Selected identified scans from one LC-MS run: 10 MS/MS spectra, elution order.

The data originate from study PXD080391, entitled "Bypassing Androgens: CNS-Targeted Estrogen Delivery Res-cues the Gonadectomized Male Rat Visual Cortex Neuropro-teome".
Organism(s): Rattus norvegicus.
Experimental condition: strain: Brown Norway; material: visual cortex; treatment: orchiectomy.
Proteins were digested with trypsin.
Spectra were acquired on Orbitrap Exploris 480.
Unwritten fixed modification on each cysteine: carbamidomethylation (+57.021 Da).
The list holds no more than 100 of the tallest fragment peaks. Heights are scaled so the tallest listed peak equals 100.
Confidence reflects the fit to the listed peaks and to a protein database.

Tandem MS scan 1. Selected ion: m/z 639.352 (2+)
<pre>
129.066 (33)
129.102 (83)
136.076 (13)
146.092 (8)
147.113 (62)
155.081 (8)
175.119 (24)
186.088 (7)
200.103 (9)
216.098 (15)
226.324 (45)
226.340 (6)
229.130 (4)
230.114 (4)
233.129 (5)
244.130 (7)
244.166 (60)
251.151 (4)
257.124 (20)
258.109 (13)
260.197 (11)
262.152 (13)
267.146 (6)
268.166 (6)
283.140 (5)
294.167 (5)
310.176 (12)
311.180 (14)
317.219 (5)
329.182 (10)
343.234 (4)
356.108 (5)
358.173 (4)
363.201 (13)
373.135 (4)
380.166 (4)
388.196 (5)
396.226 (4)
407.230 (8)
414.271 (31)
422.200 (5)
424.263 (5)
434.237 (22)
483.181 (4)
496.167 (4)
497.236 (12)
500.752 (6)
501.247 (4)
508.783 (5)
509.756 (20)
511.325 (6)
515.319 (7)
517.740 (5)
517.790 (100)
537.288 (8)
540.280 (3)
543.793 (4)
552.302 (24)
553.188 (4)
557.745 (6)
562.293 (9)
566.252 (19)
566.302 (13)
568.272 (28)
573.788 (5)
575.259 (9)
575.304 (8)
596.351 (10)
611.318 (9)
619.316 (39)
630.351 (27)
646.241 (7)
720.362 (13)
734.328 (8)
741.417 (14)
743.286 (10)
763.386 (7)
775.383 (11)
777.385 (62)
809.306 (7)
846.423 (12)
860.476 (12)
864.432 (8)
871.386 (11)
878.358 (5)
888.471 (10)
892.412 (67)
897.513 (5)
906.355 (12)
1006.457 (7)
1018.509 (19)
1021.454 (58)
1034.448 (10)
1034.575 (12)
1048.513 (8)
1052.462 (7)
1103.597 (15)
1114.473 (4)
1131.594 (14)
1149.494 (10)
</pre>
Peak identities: y9^2+ = 517.790 | y1-H2O = 129.102 | y1 = 147.113 | y4 = 414.271 | p-H2O^2+ = 630.351 | b9^2+ = 509.756 | b9 = 1018.509 | a10 = 1103.597 | b10 = 1131.594 | y7 = 741.417 | b10^2+ = 566.302 | b7-H2O = 846.423 | y9 = 1034.575 | y2 = 260.197 | y10^2+ = 575.304 | b7 = 864.432 | b4 = 537.288 | b6 = 763.386 | y5 = 515.319 | b2 = 244.130 | int. PGI = 268.166 | b9-H2O^2+ = 500.752 | y8 = 897.513 | y9-H2O^2+ = 508.783 | y3 = 317.219 | b9-NH3^2+ = 501.247
What it could be:
#1 KDHRPETPGIK, 0.99
Backbone bonds with an ion: 9 of 10
Taxon: Rattus norvegicus
Precursor neutral mass: 1276.689 Da

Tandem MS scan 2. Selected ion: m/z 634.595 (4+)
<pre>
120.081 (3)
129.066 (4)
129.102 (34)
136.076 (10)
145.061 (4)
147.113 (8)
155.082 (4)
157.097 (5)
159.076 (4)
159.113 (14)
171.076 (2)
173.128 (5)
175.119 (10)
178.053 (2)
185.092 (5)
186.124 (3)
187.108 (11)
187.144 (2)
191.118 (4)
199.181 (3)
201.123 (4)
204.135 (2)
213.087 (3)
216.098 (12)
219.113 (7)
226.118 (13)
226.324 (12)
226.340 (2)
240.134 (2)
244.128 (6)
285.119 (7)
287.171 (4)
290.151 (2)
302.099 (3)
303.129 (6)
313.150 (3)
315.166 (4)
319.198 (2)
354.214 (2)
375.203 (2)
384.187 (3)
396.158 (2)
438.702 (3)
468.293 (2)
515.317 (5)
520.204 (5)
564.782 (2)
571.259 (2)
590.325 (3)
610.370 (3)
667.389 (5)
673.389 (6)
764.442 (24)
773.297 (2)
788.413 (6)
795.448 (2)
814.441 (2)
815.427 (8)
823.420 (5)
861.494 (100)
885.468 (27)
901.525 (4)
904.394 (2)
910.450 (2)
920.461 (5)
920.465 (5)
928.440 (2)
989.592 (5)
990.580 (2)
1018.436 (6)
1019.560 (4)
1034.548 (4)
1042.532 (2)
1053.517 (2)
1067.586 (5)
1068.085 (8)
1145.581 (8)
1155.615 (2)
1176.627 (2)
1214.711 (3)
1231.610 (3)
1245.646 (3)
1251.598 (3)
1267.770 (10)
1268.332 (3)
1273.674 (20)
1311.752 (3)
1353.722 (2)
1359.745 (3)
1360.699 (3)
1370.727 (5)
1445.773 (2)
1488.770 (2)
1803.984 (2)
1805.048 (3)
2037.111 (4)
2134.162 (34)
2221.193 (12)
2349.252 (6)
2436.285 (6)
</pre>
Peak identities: y19 = 2134.162 | y1-H2O = 129.102 | b2-H2O = 226.118 | y20 = 2221.193 | y19^2+ iso1 = 1068.085 | y1 = 147.113 | b2 = 244.128 | y19^2+ = 1067.586 | y3-H2O^2+ = 157.097 | a3 = 287.171 | b3 = 315.166 | b9^2+ = 438.702 | b12 = 1231.610 | imm F = 120.081 | b4-H2O = 384.187
What it could be:
#1 KDASLGGCSLNKPPFLMLFKSPK, 0.90
Backbone bonds with an ion: 6 of 22
Taxon: Rattus norvegicus
Precursor neutral mass: 2534.351 Da

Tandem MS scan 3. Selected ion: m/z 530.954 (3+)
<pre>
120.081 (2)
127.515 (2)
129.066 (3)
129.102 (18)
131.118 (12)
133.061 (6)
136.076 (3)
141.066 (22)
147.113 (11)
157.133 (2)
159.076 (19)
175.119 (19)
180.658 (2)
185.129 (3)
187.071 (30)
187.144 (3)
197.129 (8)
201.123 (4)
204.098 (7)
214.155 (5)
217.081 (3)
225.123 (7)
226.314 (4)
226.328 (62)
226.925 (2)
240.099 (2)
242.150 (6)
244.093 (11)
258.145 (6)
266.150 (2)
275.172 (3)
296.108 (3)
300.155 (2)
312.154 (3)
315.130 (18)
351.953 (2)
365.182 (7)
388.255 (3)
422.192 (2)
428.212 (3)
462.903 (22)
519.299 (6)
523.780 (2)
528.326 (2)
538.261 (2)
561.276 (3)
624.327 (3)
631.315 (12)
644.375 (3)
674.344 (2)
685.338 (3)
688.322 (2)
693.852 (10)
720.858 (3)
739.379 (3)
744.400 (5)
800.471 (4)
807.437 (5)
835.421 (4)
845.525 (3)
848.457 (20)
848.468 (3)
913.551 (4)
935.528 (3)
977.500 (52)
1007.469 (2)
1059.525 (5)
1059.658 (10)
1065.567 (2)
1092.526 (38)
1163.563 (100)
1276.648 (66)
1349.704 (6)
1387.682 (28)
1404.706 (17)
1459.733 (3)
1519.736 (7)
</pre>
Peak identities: y1-H2O = 129.102 | y1 = 147.113 | b2-NH3 = 225.123 | y2-NH3 = 258.145 | b2 = 242.150 | y11 = 1349.704 | a2 = 214.155 | y6 = 807.437 | y12^2+ = 739.379 | y7 = 935.528 | imm Y = 136.076 | y5 = 644.375 | b4 = 428.212 | y3 = 388.255 | y2 = 275.172 | y8-H2O^2+ = 523.780
What it could be:
#1 LQGEVEKYQQLQK, 0.90
Backbone bonds with an ion: 9 of 12
Precursor neutral mass: 1589.840 Da
Probably co-isolated: ADQLADESLESTRR, charge 3, m/z 530.93; its peaks: y1 = 175.119 | b2 = 187.071 | b3 = 315.130 | y4 = 519.299 | y7 = 848.457 | y8 = 977.500 | y9 = 1092.526 | y10 = 1163.563 | y11 = 1276.648 | y12 = 1404.706 | y13 = 1519.736

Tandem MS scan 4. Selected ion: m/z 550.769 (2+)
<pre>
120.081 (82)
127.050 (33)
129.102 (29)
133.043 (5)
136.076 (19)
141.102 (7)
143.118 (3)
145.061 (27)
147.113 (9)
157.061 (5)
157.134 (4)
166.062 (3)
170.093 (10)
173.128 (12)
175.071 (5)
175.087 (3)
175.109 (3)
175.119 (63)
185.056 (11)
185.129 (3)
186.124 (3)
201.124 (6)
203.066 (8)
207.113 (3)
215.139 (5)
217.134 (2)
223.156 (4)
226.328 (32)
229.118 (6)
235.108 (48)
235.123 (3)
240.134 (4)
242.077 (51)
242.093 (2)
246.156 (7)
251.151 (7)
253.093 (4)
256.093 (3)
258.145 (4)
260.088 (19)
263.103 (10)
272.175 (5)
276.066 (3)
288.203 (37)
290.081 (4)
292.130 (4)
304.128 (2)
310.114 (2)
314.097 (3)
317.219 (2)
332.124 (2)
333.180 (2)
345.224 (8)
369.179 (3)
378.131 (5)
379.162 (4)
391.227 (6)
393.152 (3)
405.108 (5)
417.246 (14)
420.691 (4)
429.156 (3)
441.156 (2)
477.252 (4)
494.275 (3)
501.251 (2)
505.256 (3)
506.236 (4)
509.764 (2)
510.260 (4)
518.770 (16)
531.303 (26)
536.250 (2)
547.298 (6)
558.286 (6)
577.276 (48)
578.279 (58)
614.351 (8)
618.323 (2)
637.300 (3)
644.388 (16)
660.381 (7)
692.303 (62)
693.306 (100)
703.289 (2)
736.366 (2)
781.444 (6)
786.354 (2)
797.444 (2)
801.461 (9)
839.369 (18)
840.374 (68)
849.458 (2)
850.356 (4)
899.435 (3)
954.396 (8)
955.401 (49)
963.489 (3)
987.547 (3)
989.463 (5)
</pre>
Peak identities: y1 = 175.119 | y4 = 531.303 | y5 = 644.388 | p-CH4SO^2+ = 518.770 | y3 = 345.224 | y2 = 246.156 | y6 = 781.444 | y6^2+ = 391.227 | y8^2+ = 477.252 | b5-CH4SO = 506.236 | b4-CH4SO = 393.152 | b3-CH4SO = 256.093
What it could be:
#1 M(ox)GDHLWVAR, 0.90
Backbone bonds with an ion: 7 of 8
Taxon: Rattus norvegicus
Precursor neutral mass: 1099.523 Da
Probably co-isolated: GSDFDCELR, charge 2, m/z 549.73; its peaks: b2 = 145.061 | b3 = 260.088 | y2 = 288.203 | y3 = 417.246 | y4 = 577.276 | y5 = 692.303 | y6 = 839.369 | y7 = 954.396

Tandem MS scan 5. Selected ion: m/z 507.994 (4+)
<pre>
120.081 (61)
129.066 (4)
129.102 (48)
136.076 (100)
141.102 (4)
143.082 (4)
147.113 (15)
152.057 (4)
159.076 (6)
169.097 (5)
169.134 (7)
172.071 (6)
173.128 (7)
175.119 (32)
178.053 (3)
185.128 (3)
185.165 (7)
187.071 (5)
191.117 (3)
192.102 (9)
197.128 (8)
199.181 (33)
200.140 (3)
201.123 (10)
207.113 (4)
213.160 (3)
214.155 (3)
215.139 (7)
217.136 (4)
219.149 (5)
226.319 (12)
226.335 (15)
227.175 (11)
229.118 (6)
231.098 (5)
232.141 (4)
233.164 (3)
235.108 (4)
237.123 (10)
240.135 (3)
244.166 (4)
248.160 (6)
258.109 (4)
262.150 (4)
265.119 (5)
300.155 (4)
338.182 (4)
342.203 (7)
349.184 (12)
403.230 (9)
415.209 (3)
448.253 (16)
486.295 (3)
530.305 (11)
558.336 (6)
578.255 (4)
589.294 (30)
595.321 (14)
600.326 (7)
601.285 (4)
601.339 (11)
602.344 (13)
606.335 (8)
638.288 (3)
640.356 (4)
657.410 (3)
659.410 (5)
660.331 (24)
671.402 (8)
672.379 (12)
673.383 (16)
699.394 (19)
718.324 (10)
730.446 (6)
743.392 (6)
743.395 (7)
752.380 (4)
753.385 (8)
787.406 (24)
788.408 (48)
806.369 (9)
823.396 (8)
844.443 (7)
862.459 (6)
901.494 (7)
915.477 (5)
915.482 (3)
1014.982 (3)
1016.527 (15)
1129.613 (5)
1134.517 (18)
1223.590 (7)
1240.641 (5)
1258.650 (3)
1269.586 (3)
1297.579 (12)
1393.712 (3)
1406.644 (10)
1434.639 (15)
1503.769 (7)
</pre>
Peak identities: imm Y = 136.076 | imm F = 120.081 | y1 = 175.119 | b9 = 1134.517 | y4 = 448.253 | b11 = 1434.639 | y5 = 595.321 | b10 = 1297.579 | y3 = 349.184 | a11 = 1406.644 | b6 = 806.369 | y10 = 1223.590 | b4 = 578.255 | y2 = 262.150 | p^2+ = 1014.982 | a10 = 1269.586
What it could be:
#1 REYEIDGRDYHFVSSR, 0.99
Backbone bonds with an ion: 9 of 15
Precursor neutral mass: 2027.947 Da

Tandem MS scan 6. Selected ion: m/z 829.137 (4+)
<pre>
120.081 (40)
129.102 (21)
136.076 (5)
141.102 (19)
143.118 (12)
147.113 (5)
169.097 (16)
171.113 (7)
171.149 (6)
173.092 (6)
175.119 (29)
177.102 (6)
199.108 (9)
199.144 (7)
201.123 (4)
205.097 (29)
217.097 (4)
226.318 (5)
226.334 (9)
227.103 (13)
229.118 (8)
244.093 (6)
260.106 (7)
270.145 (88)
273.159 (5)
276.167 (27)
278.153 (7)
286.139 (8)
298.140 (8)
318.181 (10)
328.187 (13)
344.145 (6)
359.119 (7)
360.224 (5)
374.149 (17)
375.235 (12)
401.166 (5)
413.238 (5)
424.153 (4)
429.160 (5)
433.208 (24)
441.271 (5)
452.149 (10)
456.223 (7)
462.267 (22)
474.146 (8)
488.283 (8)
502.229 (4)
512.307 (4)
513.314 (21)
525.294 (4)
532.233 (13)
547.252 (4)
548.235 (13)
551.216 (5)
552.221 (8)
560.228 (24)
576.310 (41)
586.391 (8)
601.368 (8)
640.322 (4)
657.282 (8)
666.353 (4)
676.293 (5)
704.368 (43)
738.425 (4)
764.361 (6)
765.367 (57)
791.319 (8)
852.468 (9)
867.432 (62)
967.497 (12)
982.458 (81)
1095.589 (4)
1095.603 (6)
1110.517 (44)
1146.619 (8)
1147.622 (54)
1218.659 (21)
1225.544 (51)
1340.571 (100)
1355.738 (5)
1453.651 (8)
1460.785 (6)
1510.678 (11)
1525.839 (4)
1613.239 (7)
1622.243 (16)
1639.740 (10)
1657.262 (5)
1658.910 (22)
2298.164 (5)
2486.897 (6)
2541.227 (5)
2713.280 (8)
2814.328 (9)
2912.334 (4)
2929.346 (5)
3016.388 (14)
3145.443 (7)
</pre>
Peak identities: a3 = 270.145 | imm F = 120.081 | y1 = 175.119 | int. DAVF = 433.208 | a2 = 141.102 | b2 = 169.097 | y26 = 3016.388 | y8 = 967.497 | int. AVF = 318.181 | y24 = 2814.328 | y7 = 852.468 | int. DAV = 286.139 | y23 = 2713.280 | y5 = 601.368 | y4 = 488.283 | b3 = 298.140 | y27 = 3145.443 | int. DQD = 359.119 | y28-NH3^2+ = 1613.239 | int. PESD = 429.160 | y21 = 2541.227 | y25 = 2929.346 | y11 = 1355.738 | p^2+ = 1657.262 | y6 = 738.425 | y13 = 1525.839 | y9 = 1095.589 | y25-NH3 = 2912.334
What it could be:
#1 APESDTGDEDQDQERDAVFLKDNHLAIER, 0.99
Backbone bonds with an ion: 15 of 28
Taxon: Rattus norvegicus
Precursor neutral mass: 3312.519 Da
Probably co-isolated: VVEIAPATHLDPQLR, charge 2, m/z 829.97; its peaks: b2 = 199.144 | b3 = 328.187 | b4 = 441.271 | b5 = 512.307 | y4 = 513.314 | b11 = 1146.619 | y10 = 1147.622 | y11 = 1218.659 | y13 = 1460.785

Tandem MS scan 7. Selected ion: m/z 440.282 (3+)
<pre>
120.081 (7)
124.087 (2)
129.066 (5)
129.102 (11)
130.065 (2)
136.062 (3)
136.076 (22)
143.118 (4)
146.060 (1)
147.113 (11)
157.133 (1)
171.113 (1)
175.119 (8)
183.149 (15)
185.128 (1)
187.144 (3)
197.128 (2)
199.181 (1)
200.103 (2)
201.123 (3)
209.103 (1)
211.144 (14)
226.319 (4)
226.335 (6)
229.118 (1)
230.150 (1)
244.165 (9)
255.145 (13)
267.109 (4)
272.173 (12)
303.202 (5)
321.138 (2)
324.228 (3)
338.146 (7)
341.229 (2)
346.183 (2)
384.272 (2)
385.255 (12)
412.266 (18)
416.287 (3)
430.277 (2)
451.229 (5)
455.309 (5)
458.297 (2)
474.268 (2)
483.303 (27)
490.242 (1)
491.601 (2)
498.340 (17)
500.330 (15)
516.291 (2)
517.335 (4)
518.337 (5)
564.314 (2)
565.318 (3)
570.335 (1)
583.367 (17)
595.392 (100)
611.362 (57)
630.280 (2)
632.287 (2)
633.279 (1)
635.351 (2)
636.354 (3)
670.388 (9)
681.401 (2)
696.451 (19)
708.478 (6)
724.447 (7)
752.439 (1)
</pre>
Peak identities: y5 = 595.392 | b6 = 611.362 | b5 = 483.303 | a7 = 696.451 | b4 = 412.266 | y4 = 498.340 | a6 = 583.367 | int. LP-CO = 183.149 | int. LP = 211.144 | y2-NH3 = 255.145 | y2 = 272.173 | y3 = 385.255 | y1 = 175.119 | b7 = 724.447 | y6 = 708.478 | a5 = 455.309 | int. LPL = 324.228 | int. AQ = 200.103 | a4 = 384.272 | b3 = 341.229 | int. AL = 185.128 | int. AL-CO = 157.133
What it could be:
#1 RALAAQLPLIPR, 0.99
Backbone bonds with an ion: 9 of 11
Taxon: Rattus norvegicus
Precursor neutral mass: 1317.824 Da
Probably co-isolated: EHALLAYTLGVK, charge 3, m/z 438.92; its peaks: y1 = 147.113 | b2 = 267.109 | y3 = 303.202 | b3 = 338.146 | y4 = 416.287 | b4 = 451.229 | y5 = 517.335 | b5 = 564.314 | b6 = 635.351

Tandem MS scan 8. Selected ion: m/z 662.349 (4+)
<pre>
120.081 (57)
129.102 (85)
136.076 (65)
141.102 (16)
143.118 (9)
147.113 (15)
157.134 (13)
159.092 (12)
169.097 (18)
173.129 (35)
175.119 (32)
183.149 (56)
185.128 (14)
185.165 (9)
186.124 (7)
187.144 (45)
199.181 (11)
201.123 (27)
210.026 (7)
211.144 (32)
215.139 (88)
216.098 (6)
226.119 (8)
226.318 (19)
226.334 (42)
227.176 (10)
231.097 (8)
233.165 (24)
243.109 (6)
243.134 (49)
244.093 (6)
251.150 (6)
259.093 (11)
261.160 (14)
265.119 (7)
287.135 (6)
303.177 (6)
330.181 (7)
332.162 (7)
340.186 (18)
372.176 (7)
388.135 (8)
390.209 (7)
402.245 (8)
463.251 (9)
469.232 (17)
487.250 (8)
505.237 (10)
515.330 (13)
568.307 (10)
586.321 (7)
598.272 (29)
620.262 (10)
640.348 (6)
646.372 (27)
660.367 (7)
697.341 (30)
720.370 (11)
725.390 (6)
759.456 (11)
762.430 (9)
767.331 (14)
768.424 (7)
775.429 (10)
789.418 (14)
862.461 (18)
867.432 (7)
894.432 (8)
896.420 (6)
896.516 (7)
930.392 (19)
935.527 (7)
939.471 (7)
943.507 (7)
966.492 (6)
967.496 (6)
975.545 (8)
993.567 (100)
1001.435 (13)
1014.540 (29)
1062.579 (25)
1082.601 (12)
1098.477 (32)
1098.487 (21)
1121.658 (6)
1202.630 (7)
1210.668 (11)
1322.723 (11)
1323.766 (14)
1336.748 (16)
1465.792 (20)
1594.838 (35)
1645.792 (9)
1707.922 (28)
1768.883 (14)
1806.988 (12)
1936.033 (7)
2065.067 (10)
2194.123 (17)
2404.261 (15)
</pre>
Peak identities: y8 = 993.567 | a2 = 215.139 | b2 = 243.134 | y13 = 1594.838 | y1 = 175.119 | int. PLEEEV = 697.341 | int. PLEEE = 598.272 | y14 = 1707.922 | y5 = 646.372 | y12 = 1465.792 | b3 = 340.186 | int. EPLE = 469.232 | y18 = 2194.123 | y11 = 1336.748 | y20 = 2404.261 | y4 = 515.330 | y15 = 1806.988 | y6 = 759.456 | y17 = 2065.067 | int. EEE = 388.135 | y3 = 402.245 | y11-NH3^2+ = 660.367 | b15-NH3^2+ = 867.432 | y7 = 896.516 | y20^2+ = 1202.630 | y16 = 1936.033 | b8 = 939.471 | int. LEE = 372.176 | y2 = 303.177 | y9 = 1121.658
What it could be:
#1 LEPLEEEVIEENTKPHIMLVQR, 0.99
Backbone bonds with an ion: 19 of 21
Taxon: Rattus norvegicus
Precursor neutral mass: 2645.367 Da

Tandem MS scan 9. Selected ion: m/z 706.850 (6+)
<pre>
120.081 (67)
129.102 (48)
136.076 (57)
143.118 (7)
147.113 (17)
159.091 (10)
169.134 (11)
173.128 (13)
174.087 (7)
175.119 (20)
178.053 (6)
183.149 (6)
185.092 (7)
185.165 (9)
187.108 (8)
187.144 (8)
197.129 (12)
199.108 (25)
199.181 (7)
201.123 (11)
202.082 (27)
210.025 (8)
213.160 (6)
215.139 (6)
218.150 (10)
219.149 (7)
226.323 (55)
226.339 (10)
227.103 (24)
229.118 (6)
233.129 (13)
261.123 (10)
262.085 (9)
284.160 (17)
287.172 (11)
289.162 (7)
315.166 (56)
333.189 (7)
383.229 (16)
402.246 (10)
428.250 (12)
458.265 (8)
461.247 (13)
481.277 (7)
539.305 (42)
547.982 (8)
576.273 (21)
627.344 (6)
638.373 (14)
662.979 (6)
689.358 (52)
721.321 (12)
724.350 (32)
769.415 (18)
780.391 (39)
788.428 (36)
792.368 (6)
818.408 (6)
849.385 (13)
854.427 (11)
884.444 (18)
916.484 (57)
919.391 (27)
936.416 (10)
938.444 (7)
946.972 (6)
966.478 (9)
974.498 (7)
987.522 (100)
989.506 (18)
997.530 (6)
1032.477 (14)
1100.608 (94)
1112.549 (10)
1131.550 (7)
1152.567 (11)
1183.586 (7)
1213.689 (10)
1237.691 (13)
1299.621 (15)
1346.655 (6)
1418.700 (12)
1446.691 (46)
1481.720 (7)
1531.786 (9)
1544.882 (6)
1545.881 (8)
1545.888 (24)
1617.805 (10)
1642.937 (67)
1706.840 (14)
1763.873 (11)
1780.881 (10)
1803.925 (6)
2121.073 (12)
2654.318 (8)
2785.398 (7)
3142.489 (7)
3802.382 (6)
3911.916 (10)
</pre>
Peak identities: imm Y = 136.076 | y4 = 539.305 | y12^2+ = 724.350 | y1 = 175.119 | y6 = 769.415 | y7 = 884.444 | y5 = 638.373 | b2 = 197.129 | a2 = 169.134 | y9 = 1112.549 | y3 = 402.246 | y10 = 1183.586 | y2 = 289.162 | y8 = 997.530 | y11 = 1346.655
What it could be:
#1 VPEPNNHTEYASIETGKLPRPEDTLTYADLDMVHLNR, 0.90
Backbone bonds with an ion: 13 of 36
Precursor neutral mass: 4235.056 Da

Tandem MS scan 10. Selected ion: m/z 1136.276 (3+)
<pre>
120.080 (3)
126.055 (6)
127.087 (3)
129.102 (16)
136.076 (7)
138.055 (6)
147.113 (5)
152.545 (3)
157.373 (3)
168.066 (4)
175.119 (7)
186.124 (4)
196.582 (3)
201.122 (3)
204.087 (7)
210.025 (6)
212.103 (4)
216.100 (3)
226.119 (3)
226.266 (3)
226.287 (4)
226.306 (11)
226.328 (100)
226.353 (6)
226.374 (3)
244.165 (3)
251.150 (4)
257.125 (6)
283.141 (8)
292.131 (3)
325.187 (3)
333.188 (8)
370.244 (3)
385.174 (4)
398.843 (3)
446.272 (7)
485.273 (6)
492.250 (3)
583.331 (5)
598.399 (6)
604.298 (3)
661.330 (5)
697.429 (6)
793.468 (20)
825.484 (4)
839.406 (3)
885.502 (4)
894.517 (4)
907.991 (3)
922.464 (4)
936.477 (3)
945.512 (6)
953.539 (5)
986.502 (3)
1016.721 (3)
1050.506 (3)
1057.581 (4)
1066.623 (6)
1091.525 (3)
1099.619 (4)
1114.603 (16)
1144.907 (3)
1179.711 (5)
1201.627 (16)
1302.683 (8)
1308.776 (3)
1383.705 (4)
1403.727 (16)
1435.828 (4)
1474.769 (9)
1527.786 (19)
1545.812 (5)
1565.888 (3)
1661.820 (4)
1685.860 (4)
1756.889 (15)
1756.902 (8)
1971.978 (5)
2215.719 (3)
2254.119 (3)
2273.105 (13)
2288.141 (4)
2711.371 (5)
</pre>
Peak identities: y7 = 793.468 | y15-H2O = 1527.786 | y13 = 1403.727 | y10 = 1114.603 | y11 = 1201.627 | y14 = 1474.769 | y3 = 333.188 | y12 = 1302.683 | int. PNA = 283.141 | y17 = 1756.902 | imm Y = 136.076 | y1 = 175.119 | y4 = 446.272 | b10 = 1066.623 | b7 = 697.429 | int. QGA = 257.125 | b5 = 485.273 | b11 = 1179.711 | b9 = 953.539 | y5 = 583.331 | b27 = 2711.371 | y15 = 1545.812 | y20 = 1971.978 | y8 = 894.517 | y9 = 1057.581 | y18^2+ = 922.464 | b8 = 825.484 | b13 = 1435.828 | b4 = 370.244 | y20^2+ = 986.502 | int. GAS = 216.100
What it could be:
#1 LGKADIVQQLLQQGASPNAATTSGYTPLHLSAR, 0.99
Backbone bonds with an ion: 24 of 32
Taxon: Rattus norvegicus
Precursor neutral mass: 3405.806 Da